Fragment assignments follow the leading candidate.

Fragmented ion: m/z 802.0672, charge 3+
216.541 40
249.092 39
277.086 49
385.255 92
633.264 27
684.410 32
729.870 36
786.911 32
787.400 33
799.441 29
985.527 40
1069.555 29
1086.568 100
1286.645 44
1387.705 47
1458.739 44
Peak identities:
- y3, 385.255
- y6, 684.410
- y7, 799.441
- y8, 985.527
- y9, 1086.568
- y11, 1286.645
- y12, 1387.705
- y13, 1458.739
- y13++, 729.870
- b2, 277.086
- b5, 633.264
- y9-NH3, 1069.555
- a2, 249.092
Interpretation: M[+15.9949]EENLSLLATAETWDNGKPIR
Probability correct: 0.99
Chemical formula: C103H166N28O36S; Calculated mass: 2403.1740 Da; Measured neutral mass: 2403.180 Da; Stretches of unproven order: M1-E2, E3-L5, S6-L8, A11-E12, N16-K18, P19-R21

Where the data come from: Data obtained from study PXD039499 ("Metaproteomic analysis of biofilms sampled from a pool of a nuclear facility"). Recorded for this sample: organism: biofilm bacterial community (Sphingomonas, Caulobacter, Acidovorax); material: biofilm scraped from pool wall; setting: storage pool for radioactive materials in a nuclear facility. For digestion, trypsin was used. The peptides were measured on Q Exactive HF.